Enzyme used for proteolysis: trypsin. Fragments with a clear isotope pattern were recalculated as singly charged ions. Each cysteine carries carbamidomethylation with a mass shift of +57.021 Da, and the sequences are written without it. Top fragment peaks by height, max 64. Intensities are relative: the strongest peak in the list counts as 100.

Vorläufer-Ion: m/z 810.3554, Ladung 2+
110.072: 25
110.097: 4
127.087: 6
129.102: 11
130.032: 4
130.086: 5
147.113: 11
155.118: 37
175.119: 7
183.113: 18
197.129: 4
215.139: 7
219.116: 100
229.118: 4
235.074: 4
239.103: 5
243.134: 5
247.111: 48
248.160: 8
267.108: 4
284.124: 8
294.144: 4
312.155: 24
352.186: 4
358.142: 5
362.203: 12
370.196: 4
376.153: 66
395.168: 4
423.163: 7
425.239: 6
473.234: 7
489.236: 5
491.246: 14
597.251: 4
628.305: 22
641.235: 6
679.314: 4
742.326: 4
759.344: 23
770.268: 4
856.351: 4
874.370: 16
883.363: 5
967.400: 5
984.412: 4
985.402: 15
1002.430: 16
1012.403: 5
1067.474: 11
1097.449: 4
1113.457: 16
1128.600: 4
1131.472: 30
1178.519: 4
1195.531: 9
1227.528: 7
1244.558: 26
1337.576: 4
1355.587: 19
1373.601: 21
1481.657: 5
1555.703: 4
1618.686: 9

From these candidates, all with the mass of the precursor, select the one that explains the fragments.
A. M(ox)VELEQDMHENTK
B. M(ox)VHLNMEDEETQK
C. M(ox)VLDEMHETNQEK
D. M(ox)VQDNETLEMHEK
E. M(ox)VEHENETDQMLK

Answer: A
Matched b and y ions by option: 14 for A, 4 for B, 3 for C, 3 for D and 5 for E.

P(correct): 0.99
Labelled peaks: immonium H = 110.072, y1-H2O = 129.102, y1-NH3 = 130.086, y1 = 147.113, b2-CH4SO = 183.113, internal EL-CO = 215.139, a2 = 219.116, internal VE = 229.118, internal EL = 243.134, b2 = 247.111, y2 = 248.160, internal HE = 267.108, b3-CH4SO = 312.155, b3-H2O = 358.142, y3 = 362.203, b3 = 376.153, b4-CH4SO = 425.239, y4-H2O = 473.234, b4 = 489.236, y4 = 491.246, y5 = 628.305, y6 = 759.344, y7 = 874.370, y8-H2O = 984.412, y8-NH3 = 985.402, y8 = 1002.430, y9-H2O = 1113.457, y9 = 1131.472, y10-NH3 = 1227.528, y10 = 1244.558, y11-H2O = 1355.587, y11 = 1373.601